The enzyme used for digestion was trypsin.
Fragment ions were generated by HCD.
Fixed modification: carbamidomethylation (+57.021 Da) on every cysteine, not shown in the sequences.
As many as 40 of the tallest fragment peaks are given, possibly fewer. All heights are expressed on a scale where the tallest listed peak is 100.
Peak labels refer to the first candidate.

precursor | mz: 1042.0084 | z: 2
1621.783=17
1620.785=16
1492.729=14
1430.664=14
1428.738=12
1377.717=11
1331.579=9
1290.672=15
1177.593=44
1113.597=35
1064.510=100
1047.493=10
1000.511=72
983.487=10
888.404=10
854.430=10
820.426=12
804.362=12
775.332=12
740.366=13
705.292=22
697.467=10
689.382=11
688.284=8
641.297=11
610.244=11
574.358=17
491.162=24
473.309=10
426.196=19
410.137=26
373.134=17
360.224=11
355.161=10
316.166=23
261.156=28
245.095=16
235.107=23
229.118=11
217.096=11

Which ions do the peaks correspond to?
* 261.156 = y2 +NK
* 360.224 = y3 +V
* 473.309 = y4 +L
* 574.358 = y5 +T
* 689.382 = y6 +D
* 820.426 = y7 +M
* 1064.510 = y9 +PM[Oxidation]
* 1177.593 = y10 +L
* 1290.672 = y11 +I
* 1377.717 = y12 +S
* 1492.729 = y13 +D
* 1620.785 = y15 +GA
* 235.107 = b2 +FS
* 1000.511 = y9-CH4SO
* 1047.493 = y9-NH3
* 1113.597 = y10-CH4SO
* 1428.738 = y13-CH4SO
* 217.096 = b2-H2O
* 316.166 = b3-H2O
* 688.284 = b7-H2O
* 775.332 = b8-H2O
* 888.404 = b9-H2O
* 229.118 = VE internal
* 245.095 = PM[Oxidation] internal
* 373.134 = EGAD internal
* 491.162 = PM[Oxidation]MD internal
* 705.292 = PM[Oxidation]MDTL internal
* 1621.783 = y15 isotope

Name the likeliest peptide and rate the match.
FSVEGADSILPM[Oxidation]MDTLVNK (confidence 85%) / FSVEGADSILPMM[Oxidation]DTLVNK (confidence 15%)

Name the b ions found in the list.
b2.

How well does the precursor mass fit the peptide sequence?
A theoretical m/z of 1042.0079 puts the error at +0.4 ppm.

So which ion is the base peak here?
The signal at m/z 1064.510 is annotated y9: the last 9 residues (PMMDTLVNK), charge 1+.

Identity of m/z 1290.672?
m/z 1290.672 corresponds to y11, i.e. the last 11 residues (ILPMMDTLVNK), charge 1+.